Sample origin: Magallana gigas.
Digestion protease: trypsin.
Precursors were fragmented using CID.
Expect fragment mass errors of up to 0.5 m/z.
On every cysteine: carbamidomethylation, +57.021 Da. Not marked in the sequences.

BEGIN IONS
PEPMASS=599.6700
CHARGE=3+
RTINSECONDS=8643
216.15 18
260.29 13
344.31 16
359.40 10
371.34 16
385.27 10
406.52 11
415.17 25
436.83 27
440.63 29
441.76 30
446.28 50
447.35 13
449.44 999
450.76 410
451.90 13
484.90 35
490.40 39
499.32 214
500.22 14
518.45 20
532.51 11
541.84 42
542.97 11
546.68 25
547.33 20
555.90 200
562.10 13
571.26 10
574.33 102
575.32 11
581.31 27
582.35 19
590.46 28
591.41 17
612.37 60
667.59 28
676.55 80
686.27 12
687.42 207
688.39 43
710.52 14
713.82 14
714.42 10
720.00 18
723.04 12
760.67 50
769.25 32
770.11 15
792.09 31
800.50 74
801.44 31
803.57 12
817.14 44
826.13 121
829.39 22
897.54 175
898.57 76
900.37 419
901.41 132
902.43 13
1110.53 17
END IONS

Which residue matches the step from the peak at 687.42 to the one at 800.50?
Gap 113.08: leucine or isoleucine (L/I), residue mass 113.08.

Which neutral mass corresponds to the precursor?
1795.988 Da. Working: subtract the proton mass 1.00728 from the m/z, then multiply by 3.

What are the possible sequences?
TLRPMDDAPIIQSVIK, firm

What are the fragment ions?
415.17 b7++, 441.76 b8-H2O++, 446.28 y4, 447.35 y4 13C, 449.44 y8++, 450.76 b8++, 484.90 y9++, 490.40 b9-H2O++, 499.32 b9++, 555.90 b10++, 574.33 y5, 575.32 y5 13C, 581.31 b5-H2O, 612.37 b11++, 676.55 b12++, 687.42 y6, 688.39 y6 13C, 769.25 b14++, 792.09 y14++, 800.50 y7, 801.44 y7 13C, 826.13 b15++, 829.39 b7, 897.54 y8, 898.57 y8 13C, 900.37 b8, 901.41 b8 13C, 1110.53 b10

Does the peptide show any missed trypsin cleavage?
Missed cleavages: none.